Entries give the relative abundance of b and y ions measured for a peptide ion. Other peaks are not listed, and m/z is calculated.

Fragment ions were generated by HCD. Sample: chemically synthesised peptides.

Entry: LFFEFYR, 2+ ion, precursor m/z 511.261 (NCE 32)
175.119 | 7.0 y1
261.160 | 16.0 b2
338.182 | 3.0 y2
381.184 | 1.0 y5^2
485.251 | 19.0 y3
614.293 | 25.0 y4
761.362 | 100.0 y5
908.430 | 24.0 y6

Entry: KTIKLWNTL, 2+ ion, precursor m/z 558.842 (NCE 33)
132.102 | 37.2 y1
230.150 | 18.6 b2
233.150 | 100.0 y2
343.234 | 39.6 b3
347.193 | 14.0 y3
385.750 | 4.7 b6^2
442.771 | 7.0 b7^2
493.295 | 37.2 b8^2
533.272 | 11.6 y4
584.413 | 30.2 b5
646.356 | 9.3 y5
770.492 | 30.2 b6
774.451 | 37.2 y6
884.535 | 44.2 b7
887.535 | 44.2 y7
985.583 | 11.6 b8
988.583 | 51.2 y8

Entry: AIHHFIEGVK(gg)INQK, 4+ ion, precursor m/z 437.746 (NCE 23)
147.113 | 17.0 y1
185.128 | 18.0 b2
251.653 | 5.0 y4^2
275.171 | 11.0 y2
303.661 | 6.0 b5^2
322.187 | 9.0 b3
360.203 | 23.0 b6^2
372.722 | 26.0 y5^2
389.214 | 79.0 y3
416.228 | 42.0 b10^3
422.256 | 6.0 y6^2
424.724 | 35.0 b7^2
450.767 | 11.0 y7^2
453.235 | 42.0 b8^2
453.923 | 18.0 b11^3
459.246 | 18.0 b4
476.265 | 9.0 y11^3
491.937 | 8.0 b12^3
502.298 | 100.0 y4
502.769 | 33.0 b9^2
515.288 | 15.0 y8^2
521.951 | 77.0 y12^3
559.646 | 9.0 y13^3
606.315 | 33.0 b5
623.838 | 10.0 b10^2
645.364 | 6.0 y10^2
719.399 | 11.0 b6
744.436 | 21.0 y5
848.441 | 8.0 b7
900.526 | 6.0 y7
905.463 | 30.0 b8
1004.531 | 15.0 b9

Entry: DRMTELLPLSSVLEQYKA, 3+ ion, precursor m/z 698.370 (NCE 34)
218.150 | 24.0 y2
272.135 | 2.0 b2
373.679 | 3.0 b6^2
376.203 | 1.0 y6^2
381.213 | 10.0 y3
430.221 | 10.0 b7^2
478.747 | 14.0 b8^2
509.272 | 7.0 y4
535.289 | 5.0 b9^2
617.838 | 15.0 y11^2
633.266 | 27.0 b5
638.314 | 14.0 y5
728.397 | 2.0 b13^2
746.350 | 60.0 b6
751.398 | 23.0 y6
850.467 | 7.0 y7
859.434 | 100.0 b7
937.499 | 11.0 y8
1024.531 | 21.0 y9
1069.571 | 4.0 b9
1137.615 | 6.0 y10
1234.668 | 9.0 y11

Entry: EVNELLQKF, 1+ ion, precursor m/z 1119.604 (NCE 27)
294.181 | 26.0 y2
343.161 | 16.0 b3
422.240 | 34.0 y3
472.204 | 70.0 b4
535.324 | 44.0 y4
585.288 | 100.0 b5
648.408 | 27.0 y5
698.372 | 67.0 b6
777.451 | 8.0 y6
826.430 | 38.0 b7
891.493 | 22.0 y7
954.525 | 15.0 b8
990.562 | 6.0 y8

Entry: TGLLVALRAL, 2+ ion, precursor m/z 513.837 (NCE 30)
132.102 | 5.0 y1
159.076 | 14.0 b2
203.139 | 3.0 y2
272.160 | 68.0 b3
321.719 | 1.0 y6^2
359.240 | 6.0 y3
378.261 | 2.0 y7^2
385.245 | 19.0 b4
472.324 | 18.0 y4
484.313 | 6.0 b5
543.361 | 80.0 y5
555.350 | 2.0 b6
642.430 | 100.0 y6
755.514 | 56.0 y7
824.535 | 3.0 b8
868.598 | 6.0 y8
925.619 | 5.0 y9